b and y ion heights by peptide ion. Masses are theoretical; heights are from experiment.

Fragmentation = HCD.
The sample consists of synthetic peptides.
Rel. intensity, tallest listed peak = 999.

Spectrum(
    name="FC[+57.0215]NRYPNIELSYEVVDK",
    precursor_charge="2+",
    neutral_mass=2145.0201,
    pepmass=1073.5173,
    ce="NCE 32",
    peak_mz=[147.113,262.140,308.106,361.208,460.277,541.274,578.250,589.319,597.772,654.314,697.830,741.314,752.383,779.361,839.415,843.883,893.417,952.409,1000.465,1065.493,1081.541,1194.536,1307.620,1308.668,1394.652,1405.721,1557.715,1686.758],
    RelativeIntensity=[270,999,70,749,490,210,130,170,250,230,230,350,170,60,240,330,90,90,100,589,60,410,350,290,190,170,70,90],
    assignment=["y1","y2","b2","y3","y4","y9^2+","b4","y5","b9^2+","b10^2+","b11^2+","b5","y6","b12^2+","y7","b13^2+","b14^2+","b7","b16^2+","b8","y9","b9","b10","y11","b11","y12","b12","b13"]
)

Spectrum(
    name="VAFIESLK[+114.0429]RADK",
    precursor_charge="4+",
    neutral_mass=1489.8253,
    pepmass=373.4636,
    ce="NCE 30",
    peak_mz=[147.113,171.113,262.140,318.181,333.177,366.212,422.754,431.265,466.270,489.278,530.791,560.308,587.333,660.867,731.416,844.500,931.532,1060.575],
    RelativeIntensity=[320,330,100,270,60,130,180,30,929,220,999,40,859,120,280,100,310,160],
    assignment=["y1","b2","y2","b3","y3","y5^2+","y6^2+","b4","y7^2+","y4","y8^2+","b5","y9^2+","y10^2+","y5","y6","y7","y8"]
)

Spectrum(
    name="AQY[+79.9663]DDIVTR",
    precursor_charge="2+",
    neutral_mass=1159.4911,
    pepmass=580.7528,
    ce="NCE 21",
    peak_mz=[175.119,200.103,276.167,375.235,443.133,488.319,545.234,558.160,603.346,673.187,718.373,786.271,885.339,961.403,986.387],
    RelativeIntensity=[70,569,230,280,150,130,360,80,80,120,230,140,90,999,30],
    assignment=["y1","b2","y2","y3","b3","y4","y8^2+","b4","y5","b5","y6","b6","b7","y7","b8"]
)

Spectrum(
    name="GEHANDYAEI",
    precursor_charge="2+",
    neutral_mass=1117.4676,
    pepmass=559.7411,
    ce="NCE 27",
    peak_mz=[132.102,261.145,312.622,324.130,332.182,394.154,395.167,429.672,494.194,509.210,624.237,787.301,858.338,987.380],
    RelativeIntensity=[490,110,10,50,30,80,70,70,50,70,250,569,999,819],
    assignment=["y1","y2","b6^2+","b3","y3","b7^2+","b4","b8^2+","b9^2+","b5","b6","b7","b8","b9"]
)

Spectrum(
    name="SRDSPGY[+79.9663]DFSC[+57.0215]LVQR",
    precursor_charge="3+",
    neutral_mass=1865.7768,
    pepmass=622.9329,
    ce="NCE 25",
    peak_mz=[175.119,303.178,338.184,359.167,381.700,402.246,422.155,446.199,479.669,515.330,553.203,596.719,600.274,675.361,676.734,711.300,733.276,762.393,843.303,958.330,1105.399,1192.431],
    RelativeIntensity=[140,460,310,80,360,599,280,330,280,509,110,300,120,739,150,100,110,999,130,949,320,80],
    assignment=["y1","y2","y5^2+","b3","y6^2+","y3","b7^2+","b4","b8^2+","y4","b9^2+","b10^2+","b6","y5","b11^2+","y11^2+","b12^2+","y6","b7","b8","b9","b10"]
)

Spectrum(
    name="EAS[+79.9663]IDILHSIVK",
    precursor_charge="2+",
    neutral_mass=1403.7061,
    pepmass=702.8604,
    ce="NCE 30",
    peak_mz=[147.113,201.087,246.181,359.265,368.085,405.266,446.297,462.779,480.215,519.321,583.356,602.820,696.440,809.524,924.551,1037.635],
    RelativeIntensity=[589,80,460,80,120,80,410,140,599,160,639,120,719,390,999,130],
    assignment=["y1","b2","y2","y3","b3","y7^2+","y4","y8^2+","b8^2+","y9^2+","y5","y10^2+","y6","y7","y8","y9"]
)

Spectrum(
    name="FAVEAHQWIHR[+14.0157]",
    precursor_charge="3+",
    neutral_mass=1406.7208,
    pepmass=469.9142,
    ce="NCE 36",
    peak_mz=[189.135,219.113,326.194,377.211,392.193,439.278,445.741,481.259,545.781,595.315,625.357,630.833,753.415,890.474,961.511,1090.554],
    RelativeIntensity=[609,380,320,10,30,320,539,210,140,140,849,140,999,270,190,120],
    assignment=["y1","b2","y2","y5^2+","b7^2+","y3","y6^2+","y7^2+","y8^2+","y9^2+","y4","y10^2+","y5","y6","y7","y8"]
)

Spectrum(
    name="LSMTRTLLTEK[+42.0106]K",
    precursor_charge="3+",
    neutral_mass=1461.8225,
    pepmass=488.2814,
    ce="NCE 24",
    peak_mz=[147.113,201.123,274.158,317.218,330.700,345.684,402.226,446.261,515.816,547.309,566.340,631.860,660.393,675.376,690.360,803.444],
    RelativeIntensity=[10,120,10,40,10,20,20,20,20,110,140,739,80,999,30,50],
    assignment=["y1","b2","y4^2+","y2","y5^2+","b6^2+","b7^2+","y3","y8^2+","y4","y9^2+","y10^2+","y5","y11^2+","b6","b7"]
)

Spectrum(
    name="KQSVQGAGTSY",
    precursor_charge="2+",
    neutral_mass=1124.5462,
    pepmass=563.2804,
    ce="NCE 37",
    peak_mz=[182.081,257.161,269.113,286.164,314.674,344.193,350.193,370.161,443.261,571.320,628.341,699.378,756.400,857.448,944.480],
    RelativeIntensity=[999,120,799,20,50,70,30,30,70,140,190,160,160,100,40],
    assignment=["y1","b2","y2","b5^2+","b6^2+","b3","b7^2+","y3","b4","b5","b6","b7","b8","b9","b10"]
)

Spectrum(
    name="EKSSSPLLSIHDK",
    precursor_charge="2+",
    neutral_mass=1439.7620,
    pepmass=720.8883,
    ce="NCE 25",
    peak_mz=[147.113,258.145,262.140,345.177,399.199,432.209,512.283,519.241,599.315,647.836,656.367,712.399,729.378,922.536,1009.568,1096.600,1179.637,1183.632,1294.664],
    RelativeIntensity=[50,70,80,100,120,40,40,70,160,40,110,999,40,310,70,120,40,340,40],
    assignment=["y1","b2","y2","b3","y3","b4","y4","b5","y5","b12^2+","y12^2+","y6","b7","y8","y9","y10","b11","y11","b12"]
)

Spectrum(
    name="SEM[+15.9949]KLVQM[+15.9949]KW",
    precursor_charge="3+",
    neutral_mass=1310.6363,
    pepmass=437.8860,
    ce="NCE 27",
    peak_mz=[205.097,217.082,303.152,304.647,333.192,352.686,354.181,364.117,410.723,474.770,480.228,492.212,548.288,554.280,605.296,608.286,612.809,704.365,707.354,820.439,948.534],
    RelativeIntensity=[170,350,30,40,150,30,70,40,20,150,190,100,999,20,240,240,190,40,150,80,30],
    assignment=["y1","b2","b5^2+","y4^2+","y2","b6^2+","y5^2+","b3","y6^2+","y7^2+","y3","b4","y8^2+","b9^2+","b5","y4","y9^2+","b6","y5","y6","y7"]
)

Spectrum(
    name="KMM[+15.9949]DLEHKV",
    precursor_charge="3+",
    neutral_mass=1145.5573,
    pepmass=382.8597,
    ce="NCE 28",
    peak_mz=[118.086,192.124,204.093,246.181,260.143,261.606,313.187,370.701,383.240,407.178,444.218,451.199,509.738,512.283,515.246,522.205,625.367,635.289,740.394,764.332,887.429,901.391],
    RelativeIntensity=[130,220,70,639,60,40,330,40,899,170,190,90,350,430,110,999,150,140,320,60,70,60],
    assignment=["y1","y3^2+","b3^2+","y2","b2","b4^2+","y5^2+","y6^2+","y3","b3","y7^2+","b7^2+","y8^2+","y4","b8^2+","b4","y5","b5","y6","b6","y7","b7"]
)

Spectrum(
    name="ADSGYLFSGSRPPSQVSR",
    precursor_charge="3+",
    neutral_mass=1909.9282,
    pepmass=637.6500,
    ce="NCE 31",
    peak_mz=[175.119,187.071,274.103,331.125,385.711,494.188,507.278,535.789,579.305,607.272,652.839,709.381,754.341,770.416,790.913,819.423,862.939,920.453],
    RelativeIntensity=[40,100,30,20,20,30,20,150,460,20,999,739,30,100,180,250,310,70],
    assignment=["y1","b2","b3","b4","y7^2+","b5","y9^2+","y10^2+","y11^2+","b6","y12^2+","y13^2+","b7","y7","y14^2+","y15^2+","y16^2+","y17^2+"]
)

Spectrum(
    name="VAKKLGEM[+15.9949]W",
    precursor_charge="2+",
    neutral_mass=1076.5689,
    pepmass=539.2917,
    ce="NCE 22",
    peak_mz=[171.113,205.097,299.208,352.133,427.303,437.247,454.239,489.758,538.197,540.387,597.408,651.281,726.451,779.376,907.471,978.508],
    RelativeIntensity=[270,470,70,250,150,639,949,999,210,280,70,220,200,420,539,170],
    assignment=["b2","y1","b3","y2","b4","b8^2+","y7^2+","y8^2+","y4","b5","b6","y5","b7","y6","y7","y8"]
)